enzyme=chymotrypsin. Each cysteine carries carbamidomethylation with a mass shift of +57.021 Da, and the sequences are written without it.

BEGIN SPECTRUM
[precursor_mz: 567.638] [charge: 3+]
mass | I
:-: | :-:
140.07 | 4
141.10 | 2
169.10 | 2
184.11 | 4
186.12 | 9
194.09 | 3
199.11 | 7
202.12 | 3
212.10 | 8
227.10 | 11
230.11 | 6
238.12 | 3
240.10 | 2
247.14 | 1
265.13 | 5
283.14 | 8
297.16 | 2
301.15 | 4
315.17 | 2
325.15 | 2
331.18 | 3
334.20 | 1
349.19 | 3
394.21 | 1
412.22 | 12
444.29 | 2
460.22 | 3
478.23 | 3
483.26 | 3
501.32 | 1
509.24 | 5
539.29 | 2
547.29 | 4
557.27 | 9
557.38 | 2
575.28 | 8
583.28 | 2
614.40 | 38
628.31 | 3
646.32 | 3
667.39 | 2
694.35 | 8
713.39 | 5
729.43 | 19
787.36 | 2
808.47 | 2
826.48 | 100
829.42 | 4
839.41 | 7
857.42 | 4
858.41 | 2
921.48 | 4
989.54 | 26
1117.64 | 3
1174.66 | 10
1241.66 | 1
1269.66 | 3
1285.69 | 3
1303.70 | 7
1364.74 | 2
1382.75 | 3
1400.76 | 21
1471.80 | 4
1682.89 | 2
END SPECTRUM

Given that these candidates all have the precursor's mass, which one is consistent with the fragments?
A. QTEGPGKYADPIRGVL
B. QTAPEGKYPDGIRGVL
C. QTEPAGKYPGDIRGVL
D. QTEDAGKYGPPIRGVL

The answer is B. b and y ions with a match: 4 for A, 13 for B, 9 for C and 4 for D.

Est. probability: 99%
Assignments:
mz,ion
444.29,y4
557.38,y5
614.40,y6
729.43,y7
826.48,y8
989.54,y9
1117.64,y10
1174.66,y11
1303.70,y12
1400.76,y13
1471.80,y14
230.11,b2
301.15,b3
808.47,y8-H2O
1285.69,y12-H2O
1382.75,y13-H2O
212.10,b2-H2O
283.14,b3-H2O
509.24,b5-H2O
694.35,b7-H2O
857.42,b8-H2O
858.41,b8-NH3
478.23,b9-NH3++
202.12,a2
141.10,internal AP-CO
169.10,internal AP
186.12,internal GK
199.11,internal PE-CO
227.10,internal PE
297.16,internal EGK-H2O
315.17,internal EGK
349.19,internal GKY
412.22,internal PEGK
539.29,internal PDGIR
575.28,internal PEGKY